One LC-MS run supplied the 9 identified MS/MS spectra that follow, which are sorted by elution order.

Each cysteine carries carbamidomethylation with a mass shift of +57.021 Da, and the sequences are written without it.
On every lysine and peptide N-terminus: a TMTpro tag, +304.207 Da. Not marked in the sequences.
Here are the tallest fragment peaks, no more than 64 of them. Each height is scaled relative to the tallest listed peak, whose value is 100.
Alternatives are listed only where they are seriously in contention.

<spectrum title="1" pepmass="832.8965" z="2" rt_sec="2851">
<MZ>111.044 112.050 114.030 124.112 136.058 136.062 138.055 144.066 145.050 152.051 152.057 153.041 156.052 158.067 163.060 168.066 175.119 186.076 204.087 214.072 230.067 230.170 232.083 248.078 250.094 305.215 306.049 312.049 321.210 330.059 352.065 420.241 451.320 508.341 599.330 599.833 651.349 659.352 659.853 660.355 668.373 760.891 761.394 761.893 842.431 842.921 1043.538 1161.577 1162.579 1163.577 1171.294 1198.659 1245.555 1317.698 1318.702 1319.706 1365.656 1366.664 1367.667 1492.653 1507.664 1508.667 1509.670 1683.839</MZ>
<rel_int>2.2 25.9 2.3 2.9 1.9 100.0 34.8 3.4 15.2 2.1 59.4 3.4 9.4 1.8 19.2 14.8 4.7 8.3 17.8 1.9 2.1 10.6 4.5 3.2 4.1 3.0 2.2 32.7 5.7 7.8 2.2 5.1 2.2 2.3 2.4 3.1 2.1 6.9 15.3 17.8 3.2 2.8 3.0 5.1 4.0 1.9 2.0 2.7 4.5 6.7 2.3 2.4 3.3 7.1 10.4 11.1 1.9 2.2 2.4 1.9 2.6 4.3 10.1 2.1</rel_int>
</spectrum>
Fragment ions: 305.22: cleaved tag; 420.24: b1; 451.32: y1; 508.34: y2; 651.35: y3-NH3; 668.37: y3; 842.43: y5; 1245.56: y9
Candidates:
#1 DGGCESSCGK 90%
Modified residues: only the fixed ones; Intensity explained: 4%

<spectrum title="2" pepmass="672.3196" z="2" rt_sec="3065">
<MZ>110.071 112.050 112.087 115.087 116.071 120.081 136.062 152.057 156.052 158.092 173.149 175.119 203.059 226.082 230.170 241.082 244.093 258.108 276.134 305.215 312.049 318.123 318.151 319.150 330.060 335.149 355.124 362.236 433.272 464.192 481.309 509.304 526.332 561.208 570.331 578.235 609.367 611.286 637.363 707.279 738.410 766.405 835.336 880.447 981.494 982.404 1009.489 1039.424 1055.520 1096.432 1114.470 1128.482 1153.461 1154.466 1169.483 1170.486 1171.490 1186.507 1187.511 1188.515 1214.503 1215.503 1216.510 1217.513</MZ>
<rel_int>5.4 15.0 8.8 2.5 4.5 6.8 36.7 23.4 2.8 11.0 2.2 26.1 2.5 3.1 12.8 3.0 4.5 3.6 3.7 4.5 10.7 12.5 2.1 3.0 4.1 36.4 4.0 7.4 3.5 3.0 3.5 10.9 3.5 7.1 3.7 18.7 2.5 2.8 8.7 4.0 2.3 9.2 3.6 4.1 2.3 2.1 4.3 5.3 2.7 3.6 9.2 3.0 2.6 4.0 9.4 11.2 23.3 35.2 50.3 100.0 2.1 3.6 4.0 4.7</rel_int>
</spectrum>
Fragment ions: 112.09: immonium R-NH3; 120.08: immonium F; 158.09: y1-NH3; 175.12: y1; 305.22: cleaved tag; 318.12: y2-NH3; 335.15: y2; 362.24: b1; 464.19: y3; 481.31: a2; 509.30: b2; 561.21: y4-NH3; 578.24: y4; 609.37: a3; 637.36: b3; 707.28: y5; 738.41: a4; 766.41: b4; 835.34: y6; 880.45: b5; 981.49: a6; 982.40: y7; 1009.49: b6
Candidates:
#1 GFQENECR 99%
Modified residues: only the fixed ones; Intensity explained: 31%

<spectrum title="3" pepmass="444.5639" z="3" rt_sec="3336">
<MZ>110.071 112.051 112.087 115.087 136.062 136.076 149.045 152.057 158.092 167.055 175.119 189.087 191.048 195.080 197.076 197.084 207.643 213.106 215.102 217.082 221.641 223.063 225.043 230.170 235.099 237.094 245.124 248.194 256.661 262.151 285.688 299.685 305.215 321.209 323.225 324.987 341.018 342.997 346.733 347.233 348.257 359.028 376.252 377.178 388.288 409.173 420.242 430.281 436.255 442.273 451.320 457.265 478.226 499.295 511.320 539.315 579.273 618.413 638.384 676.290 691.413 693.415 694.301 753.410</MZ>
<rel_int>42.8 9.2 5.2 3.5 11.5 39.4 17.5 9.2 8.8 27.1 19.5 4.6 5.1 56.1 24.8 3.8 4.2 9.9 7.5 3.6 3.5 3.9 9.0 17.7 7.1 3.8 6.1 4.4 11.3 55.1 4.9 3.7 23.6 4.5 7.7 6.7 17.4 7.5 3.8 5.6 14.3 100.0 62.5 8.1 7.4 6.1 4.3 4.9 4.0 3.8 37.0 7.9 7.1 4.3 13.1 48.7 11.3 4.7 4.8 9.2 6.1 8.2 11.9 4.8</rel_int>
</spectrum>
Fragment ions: 112.09: immonium R-NH3; 136.08: immonium Y; 158.09: y1-NH3; 175.12: y1; 245.12: y2-NH3; 262.15: y2; 305.22: cleaved tag; 348.26: a1; 376.25: b1; 377.18: y3; 478.23: y4; 511.32: a2; 539.32: b2; 579.27: y5; 638.38: b3; 676.29: y6-H2O; 694.30: y6; 753.41: b4
Candidates:
#1 AYVDTTDSR 99%
Modified residues: only the fixed ones; Intensity explained: 39%

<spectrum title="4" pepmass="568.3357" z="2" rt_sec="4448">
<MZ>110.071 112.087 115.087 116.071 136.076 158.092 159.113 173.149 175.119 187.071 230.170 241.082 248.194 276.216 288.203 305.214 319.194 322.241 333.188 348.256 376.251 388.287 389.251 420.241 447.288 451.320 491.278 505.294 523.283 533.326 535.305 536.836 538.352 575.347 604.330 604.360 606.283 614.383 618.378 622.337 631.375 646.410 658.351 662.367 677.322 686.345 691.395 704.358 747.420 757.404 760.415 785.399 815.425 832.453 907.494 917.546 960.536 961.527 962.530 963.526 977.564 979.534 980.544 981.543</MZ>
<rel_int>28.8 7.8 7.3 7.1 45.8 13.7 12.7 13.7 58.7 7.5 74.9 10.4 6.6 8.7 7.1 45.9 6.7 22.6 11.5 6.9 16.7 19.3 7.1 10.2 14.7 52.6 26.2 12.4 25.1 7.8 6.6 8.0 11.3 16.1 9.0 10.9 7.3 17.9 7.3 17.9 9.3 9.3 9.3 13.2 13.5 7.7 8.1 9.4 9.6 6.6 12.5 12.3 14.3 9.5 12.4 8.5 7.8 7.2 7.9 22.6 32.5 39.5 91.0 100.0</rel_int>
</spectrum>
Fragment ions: 112.09: immonium R-NH3; 158.09: y1-NH3; 175.12: y1; 288.20: y2; 305.21: cleaved tag; 348.26: a1; 376.25: b1; 389.25: y3; 505.29: b2; 618.38: b3; 631.38: y5; 747.42: b4; 760.42: y6
Candidates:
#1 AELETLR 90%
Modified residues: only the fixed ones; Intensity explained: 18%

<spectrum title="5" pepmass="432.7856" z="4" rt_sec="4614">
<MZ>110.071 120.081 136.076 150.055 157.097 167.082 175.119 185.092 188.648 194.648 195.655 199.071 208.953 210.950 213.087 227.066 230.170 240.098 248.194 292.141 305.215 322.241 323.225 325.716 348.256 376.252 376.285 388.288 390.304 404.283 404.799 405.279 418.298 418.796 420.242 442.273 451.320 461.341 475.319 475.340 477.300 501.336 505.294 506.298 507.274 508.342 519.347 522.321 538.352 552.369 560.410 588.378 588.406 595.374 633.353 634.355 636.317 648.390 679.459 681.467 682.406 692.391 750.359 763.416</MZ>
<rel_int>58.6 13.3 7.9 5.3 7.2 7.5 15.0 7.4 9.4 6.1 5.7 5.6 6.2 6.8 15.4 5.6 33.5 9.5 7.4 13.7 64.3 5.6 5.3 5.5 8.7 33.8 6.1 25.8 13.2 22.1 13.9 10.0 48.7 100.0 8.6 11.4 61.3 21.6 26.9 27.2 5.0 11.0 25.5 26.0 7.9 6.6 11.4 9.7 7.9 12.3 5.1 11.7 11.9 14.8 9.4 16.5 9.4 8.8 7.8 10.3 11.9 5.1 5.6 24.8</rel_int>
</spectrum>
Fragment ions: 305.22: cleaved tag; 376.29: a1; 404.28: b1; 418.80: b2++; 451.32: y1; 475.34: b3++; 538.35: y2; 595.37: y3; 682.41: y4
Candidates:
#1 VKLPSGSK 99%
Modified residues: only the fixed ones; Intensity explained: 30%

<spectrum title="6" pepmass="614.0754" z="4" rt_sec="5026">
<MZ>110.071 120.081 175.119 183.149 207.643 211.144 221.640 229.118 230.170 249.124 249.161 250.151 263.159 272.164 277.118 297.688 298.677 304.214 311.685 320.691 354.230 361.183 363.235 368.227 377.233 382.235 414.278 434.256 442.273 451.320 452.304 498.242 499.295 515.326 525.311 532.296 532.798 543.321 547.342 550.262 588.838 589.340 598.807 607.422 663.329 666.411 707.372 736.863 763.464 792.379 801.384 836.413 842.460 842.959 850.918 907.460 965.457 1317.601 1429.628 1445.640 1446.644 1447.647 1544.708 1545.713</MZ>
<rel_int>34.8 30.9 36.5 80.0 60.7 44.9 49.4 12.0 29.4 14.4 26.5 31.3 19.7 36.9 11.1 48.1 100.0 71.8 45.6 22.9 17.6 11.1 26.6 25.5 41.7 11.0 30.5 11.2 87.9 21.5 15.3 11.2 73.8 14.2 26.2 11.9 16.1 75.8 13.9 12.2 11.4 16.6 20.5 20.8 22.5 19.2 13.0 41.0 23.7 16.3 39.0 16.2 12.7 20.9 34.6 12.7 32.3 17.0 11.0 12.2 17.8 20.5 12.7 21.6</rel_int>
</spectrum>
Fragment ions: 110.07: immonium H; 120.08: immonium F; 175.12: y1; 183.15: internal PL-CO; 211.14: internal PL; 221.64: b1++; 229.12: internal VE; 249.12: internal EF-CO; 263.16: b2-H2O++; 272.16: b2++; 277.12: internal EF; 304.21: y2++; 311.69: b3-H2O++; 320.69: b3++; 368.23: b4-H2O++; 377.23: b4++; 414.28: a1; 442.27: b1; 515.33: a2; 525.31: b2-H2O; 543.32: b2; 598.81: y7++; 607.42: y2; 663.33: y8++; 736.86: y9++; 792.38: y10-H2O++; 801.38: y10++; 850.92: y11++; 907.46: y12++
Candidates:
#1 HTPLVEFEEEESDKR 99%
Modified residues: only the fixed ones; Intensity explained: 55%

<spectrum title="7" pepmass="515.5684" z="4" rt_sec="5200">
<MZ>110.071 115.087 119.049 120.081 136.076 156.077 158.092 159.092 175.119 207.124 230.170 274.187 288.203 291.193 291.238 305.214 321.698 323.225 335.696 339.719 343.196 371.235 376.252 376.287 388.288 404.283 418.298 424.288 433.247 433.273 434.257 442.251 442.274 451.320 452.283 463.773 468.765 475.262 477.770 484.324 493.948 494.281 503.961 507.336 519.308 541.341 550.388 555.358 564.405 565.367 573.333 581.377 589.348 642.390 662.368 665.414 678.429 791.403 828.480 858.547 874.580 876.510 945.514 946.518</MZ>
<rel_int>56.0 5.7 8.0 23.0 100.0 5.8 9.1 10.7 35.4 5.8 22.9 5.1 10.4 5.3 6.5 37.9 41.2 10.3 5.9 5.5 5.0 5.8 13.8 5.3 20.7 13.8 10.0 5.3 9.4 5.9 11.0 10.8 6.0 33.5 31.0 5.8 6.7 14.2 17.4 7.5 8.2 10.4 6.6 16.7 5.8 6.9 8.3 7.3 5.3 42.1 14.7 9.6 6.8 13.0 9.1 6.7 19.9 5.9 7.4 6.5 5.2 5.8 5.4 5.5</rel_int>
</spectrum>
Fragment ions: 110.07: immonium H; 120.08: immonium F; 136.08: immonium Y; 305.21: cleaved tag; 424.29: a1; 451.32: y1; 452.28: b1; 503.96: b7+++; 550.39: y2; 565.37: b2; 665.41: y3; 828.48: y4; 945.51: internal PHKYD; 946.52: internal PHKYD isotope
Candidates:
#1 FLPHKYDVK 99%
Modified residues: only the fixed ones; Intensity explained: 42%

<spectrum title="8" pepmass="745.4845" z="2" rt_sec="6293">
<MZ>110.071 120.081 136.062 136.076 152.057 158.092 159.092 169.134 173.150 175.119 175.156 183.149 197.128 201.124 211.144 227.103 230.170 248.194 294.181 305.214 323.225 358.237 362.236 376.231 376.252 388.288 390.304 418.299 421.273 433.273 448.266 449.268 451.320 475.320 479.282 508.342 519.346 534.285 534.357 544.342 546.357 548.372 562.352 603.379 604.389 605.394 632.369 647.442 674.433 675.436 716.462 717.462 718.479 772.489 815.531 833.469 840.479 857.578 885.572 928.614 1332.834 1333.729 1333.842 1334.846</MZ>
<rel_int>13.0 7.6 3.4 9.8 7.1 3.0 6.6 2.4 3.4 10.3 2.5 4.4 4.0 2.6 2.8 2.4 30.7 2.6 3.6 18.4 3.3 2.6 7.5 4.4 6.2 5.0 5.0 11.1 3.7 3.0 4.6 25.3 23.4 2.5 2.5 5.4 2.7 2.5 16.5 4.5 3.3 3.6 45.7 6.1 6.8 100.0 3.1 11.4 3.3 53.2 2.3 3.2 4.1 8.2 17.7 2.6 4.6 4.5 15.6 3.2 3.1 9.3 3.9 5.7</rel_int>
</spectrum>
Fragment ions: 183.15: internal LP-CO; 201.12: internal SL; 211.14: internal LP; 305.21: cleaved tag; 362.24: b1; 421.27: a2; 449.27: b2; 451.32: y1; 508.34: y2; 534.36: a3; 544.34: b3-H2O; 562.35: b3; 605.39: y3; 647.44: a4; 675.44: b4; 718.48: y4; 772.49: b5; 815.53: y5; 857.58: a6; 885.57: b6; 928.61: y6
Candidates:
#1 GSLLPIPGK 99%
Modified residues: only the fixed ones; Intensity explained: 62%

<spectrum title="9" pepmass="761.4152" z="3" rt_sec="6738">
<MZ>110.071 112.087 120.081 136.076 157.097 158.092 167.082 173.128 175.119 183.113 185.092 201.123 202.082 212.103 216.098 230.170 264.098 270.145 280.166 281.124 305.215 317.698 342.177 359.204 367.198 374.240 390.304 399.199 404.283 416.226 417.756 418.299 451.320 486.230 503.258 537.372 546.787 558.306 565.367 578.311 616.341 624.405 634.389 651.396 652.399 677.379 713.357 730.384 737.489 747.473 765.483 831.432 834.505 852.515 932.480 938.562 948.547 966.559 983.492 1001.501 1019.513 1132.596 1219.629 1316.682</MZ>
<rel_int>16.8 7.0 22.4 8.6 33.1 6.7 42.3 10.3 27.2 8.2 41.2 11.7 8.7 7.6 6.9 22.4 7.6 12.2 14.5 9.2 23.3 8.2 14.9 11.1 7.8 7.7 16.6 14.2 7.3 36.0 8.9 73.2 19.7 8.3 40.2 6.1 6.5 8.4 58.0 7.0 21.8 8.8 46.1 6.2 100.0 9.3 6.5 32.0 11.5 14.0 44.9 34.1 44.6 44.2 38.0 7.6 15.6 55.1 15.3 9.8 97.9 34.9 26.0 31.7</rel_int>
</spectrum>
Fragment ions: 112.09: immonium R-NH3; 120.08: immonium F; 157.10: internal PS-CO; 158.09: y1-NH3; 167.08: internal PS-H2O; 173.13: internal SL-CO; 175.12: y1; 183.11: internal SL-H2O; 185.09: internal PS; 201.12: internal SL; 202.08: internal SN; 212.10: internal NP; 216.10: internal TN; 305.22: cleaved tag; 342.18: y3-NH3; 359.20: y3; 390.30: a1; 399.20: y4-NH3; 416.23: y4; 418.30: b1; 486.23: y5-NH3; 503.26: y5; 537.37: a2; 565.37: b2; 616.34: y6; 624.41: a3; 634.39: b3-H2O; 652.40: b3; 713.36: y7-NH3; 730.38: y7; 737.49: a4; 747.47: b4-H2O; 765.48: b4; 831.43: y8; 834.51: b5-H2O; 852.52: b5; 932.48: y9; 938.56: a6; 948.55: b6-H2O; 966.56: b6; 1001.50: y10-H2O; 1019.51: y10; 1132.60: y11; 1219.63: y12; 1316.68: y13
Candidates:
#1 LFSLSNPSLSTTNLSGPSR 99%
Modified residues: only the fixed ones; Intensity explained: 86%

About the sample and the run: The sample comes from Homo sapiens. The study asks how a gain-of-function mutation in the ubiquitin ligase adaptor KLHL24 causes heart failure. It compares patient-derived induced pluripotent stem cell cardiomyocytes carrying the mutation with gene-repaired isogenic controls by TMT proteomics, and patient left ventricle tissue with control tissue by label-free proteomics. The enzyme used for digestion was trypsin. These are HCD spectra acquired on Orbitrap Exploris 480.